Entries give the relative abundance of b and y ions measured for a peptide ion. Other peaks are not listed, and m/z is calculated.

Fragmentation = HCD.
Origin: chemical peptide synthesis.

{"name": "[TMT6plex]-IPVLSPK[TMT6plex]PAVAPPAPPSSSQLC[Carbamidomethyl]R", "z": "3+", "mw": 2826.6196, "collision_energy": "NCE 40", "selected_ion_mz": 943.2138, "peaks": {"1634.832": [300, "y16"],"1537.779": [30, "y15"],"1466.742": [60, "y14"],"1367.674": [270, "y13"],"1296.636": [759, "y12"],"1199.584": [360, "y11"],"1193.802": [30, "b7"],"1102.531": [120, "y10"],"1031.494": [410, "y9"],"934.441": [210, "y8"],"837.388": [80, "y7"],"766.502": [80, "b11 2+"],"750.356": [60, "y6"],"739.492": [110, "b5"],"730.984": [80, "b10 2+"],"681.450": [140, "b9 2+"],"663.324": [50, "y5"],"652.460": [120, "b4"],"648.822": [70, "y12 2+"],"597.405": [150, "b7 2+"],"576.292": [30, "y4"],"539.375": [160, "b3"],"516.251": [160, "y9 2+"],"467.724": [70, "y8 2+"],"448.234": [40, "y3"],"440.307": [50, "b2"],"343.254": [999, "b1"],"335.150": [30, "y2"],"175.119": [170, "y1"]}}

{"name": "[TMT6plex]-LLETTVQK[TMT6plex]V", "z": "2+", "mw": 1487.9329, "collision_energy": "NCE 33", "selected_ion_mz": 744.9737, "peaks": {"1146.693": [370, "y8"],"1033.609": [410, "y7"],"1014.603": [140, "b7"],"904.567": [509, "y6"],"886.545": [210, "b6"],"803.519": [280, "y5"],"787.476": [220, "b5"],"702.471": [150, "y4"],"686.429": [969, "b4"],"603.403": [390, "y3"],"585.381": [500, "b3"],"475.344": [280, "y2"],"456.338": [460, "b2"],"343.254": [999, "b1"]}}

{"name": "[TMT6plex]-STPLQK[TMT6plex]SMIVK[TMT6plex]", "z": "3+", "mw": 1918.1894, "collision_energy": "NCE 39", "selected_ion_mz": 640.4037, "peaks": {"806.501": [380, "y5"],"802.005": [260, "y10 2+"],"772.468": [210, "b10 2+"],"756.445": [170, "b5"],"751.481": [649, "y9 2+"],"722.934": [340, "b9 2+"],"719.469": [200, "y4"],"702.954": [70, "y8 2+"],"666.391": [609, "b8 2+"],"646.412": [230, "y7 2+"],"628.387": [220, "b4"],"600.871": [420, "b7 2+"],"588.428": [320, "y3"],"582.383": [210, "y6 2+"],"557.355": [330, "b6 2+"],"475.344": [579, "y2"],"418.250": [749, "b2"],"376.276": [999, "y1"],"317.202": [519, "b1"]}}

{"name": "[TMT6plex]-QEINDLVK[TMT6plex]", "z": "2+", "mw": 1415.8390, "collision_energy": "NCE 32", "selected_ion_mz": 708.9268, "peaks": {"1059.625": [400, "y7"],"1041.578": [500, "b7"],"942.509": [350, "b6"],"930.582": [290, "y6"],"829.425": [999, "b5"],"817.498": [380, "y5"],"714.398": [170, "b4"],"703.455": [130, "y4"],"600.355": [280, "b3"],"588.428": [759, "y3"],"487.271": [549, "b2"],"475.344": [280, "y2"],"376.276": [839, "y1"],"358.229": [420, "b1"]}}

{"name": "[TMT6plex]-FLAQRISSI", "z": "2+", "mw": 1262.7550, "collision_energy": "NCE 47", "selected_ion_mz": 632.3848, "peaks": {"887.531": [80, "y8"],"774.447": [150, "y7"],"703.410": [40, "y6"],"689.418": [270, "b4"],"575.351": [80, "y5"],"566.837": [30, "b8 2+"],"561.360": [809, "b3"],"523.321": [30, "b7 2+"],"490.323": [949, "b2"],"479.805": [20, "b6 2+"],"423.263": [190, "b5 2+"],"419.250": [20, "y4"],"377.239": [999, "b1"],"306.166": [40, "y3"],"288.179": [10, "y5 2+"],"219.134": [200, "y2"],"132.102": [150, "y1"]}}

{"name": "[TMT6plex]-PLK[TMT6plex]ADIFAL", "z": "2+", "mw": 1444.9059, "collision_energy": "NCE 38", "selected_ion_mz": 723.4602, "peaks": {"1096.713": [10, "b6"],"1006.613": [10, "y7"],"983.629": [30, "b5"],"657.913": [120, "b8 2+"],"622.394": [260, "b7 2+"],"548.860": [230, "b6 2+"],"492.318": [999, "b5 2+"],"440.307": [30, "b2"],"434.805": [30, "b4 2+"],"203.139": [20, "y2"],"132.102": [10, "y1"]}}

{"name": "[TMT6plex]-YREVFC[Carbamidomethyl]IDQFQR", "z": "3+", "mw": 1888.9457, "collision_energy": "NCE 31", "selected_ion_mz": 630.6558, "peaks": {"1341.626": [20, "y10"],"1312.656": [20, "b8"],"1212.583": [40, "y9"],"1113.515": [70, "y8"],"1084.545": [20, "b6"],"966.446": [130, "y7"],"924.514": [20, "b5"],"858.424": [150, "b11 2+"],"806.416": [140, "y6"],"794.395": [130, "b10 2+"],"777.446": [10, "b4"],"720.861": [320, "b9 2+"],"693.331": [240, "y5"],"656.831": [999, "b8 2+"],"599.318": [90, "b7 2+"],"578.305": [509, "y4"],"542.776": [170, "b6 2+"],"483.727": [20, "y7 2+"],"462.761": [60, "b5 2+"],"450.246": [60, "y3"],"393.234": [10, "b1"],"389.226": [40, "b4 2+"],"339.692": [100, "b3 2+"],"303.178": [40, "y2"],"275.171": [50, "b2 2+"],"175.119": [260, "y1"]}}